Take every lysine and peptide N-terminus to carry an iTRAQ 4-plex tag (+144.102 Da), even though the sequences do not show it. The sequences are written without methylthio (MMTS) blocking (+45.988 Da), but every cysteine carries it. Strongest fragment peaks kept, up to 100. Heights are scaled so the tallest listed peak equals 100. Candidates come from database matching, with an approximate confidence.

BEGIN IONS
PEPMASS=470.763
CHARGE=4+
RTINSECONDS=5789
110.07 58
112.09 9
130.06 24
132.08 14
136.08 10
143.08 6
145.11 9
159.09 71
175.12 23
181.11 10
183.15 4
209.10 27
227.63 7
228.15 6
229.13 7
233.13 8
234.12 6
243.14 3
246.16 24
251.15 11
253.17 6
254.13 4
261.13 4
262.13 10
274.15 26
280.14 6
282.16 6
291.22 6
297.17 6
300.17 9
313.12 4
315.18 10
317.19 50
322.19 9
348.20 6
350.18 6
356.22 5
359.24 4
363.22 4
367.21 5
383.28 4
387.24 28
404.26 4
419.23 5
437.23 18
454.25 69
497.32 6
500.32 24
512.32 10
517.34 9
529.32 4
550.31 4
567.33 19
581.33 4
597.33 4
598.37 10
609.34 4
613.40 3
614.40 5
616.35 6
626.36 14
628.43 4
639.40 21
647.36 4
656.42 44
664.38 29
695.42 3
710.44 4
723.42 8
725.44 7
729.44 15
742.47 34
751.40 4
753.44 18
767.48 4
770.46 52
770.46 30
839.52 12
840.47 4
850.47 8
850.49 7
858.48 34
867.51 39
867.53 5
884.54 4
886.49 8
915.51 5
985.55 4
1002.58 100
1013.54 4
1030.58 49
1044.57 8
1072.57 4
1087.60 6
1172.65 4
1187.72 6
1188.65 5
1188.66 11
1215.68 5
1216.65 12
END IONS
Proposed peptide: ELLRNPYWPLHAAR
Probability: 99%
PTMs: only the fixed ones
Chemical formula: C85[13C]3H134N25[15N]O20
Source protein: NADH:flavin oxidoreductase/NADH oxidase (DN052_14770, A0A2W1KKF6)
Precursor neutral mass: 1879.023 Da
Order not fixed by the main ion series: none
Fragment annotation: 110.07: immonium H | 112.09: immonium R-NH3 | 136.08: immonium Y | 143.08: AA internal | 145.11: whole tag | 159.09: immonium W | 175.12: y1 | 181.11: HA-CO internal | 209.10: HA internal | 227.63: y4++ | 228.15: y2-H2O | 229.13: y2-NH3 | 246.16: y2 | 251.15: LH internal | 274.15: b1 | 280.14: HAA internal | 300.17: y3-NH3 | 317.19: y3 | 322.19: LHA internal | 348.20: PLH internal | 359.24: a2 | 383.28: LLR internal | 387.24: b2 | 437.23: y4-NH3 | 454.25: y4 | 497.32: LLRN internal | 500.32: b3 | 550.31: y5-NH3 | 567.33: y5 | 628.43: a4 | 639.40: b4-NH3 | 647.36: y6-NH3 | 656.42: b4 | 664.38: y6 | 742.47: a5 | 753.44: b5-NH3 | 770.46: b5 | 839.52: a6 | 850.47: y7 | 850.49: b6-NH3 | 867.51: b6 | 1002.58: a7 | 1013.54: y8 | 1030.58: b7 | 1188.66: a8 | 1216.65: b8

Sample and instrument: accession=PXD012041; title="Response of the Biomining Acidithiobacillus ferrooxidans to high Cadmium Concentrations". Sample origin: Acidithiobacillus ferrooxidans ATCC 53993. The sample: strain: ATCC 53993; material: cells; itraq mix: control (114), adapted to 100 mM CdSO4 (115), 60 min shock in 75 mM CdSO4 (116). The peptides come from proteins digested with trypsin. Analysis was carried out on TripleTOF 5600.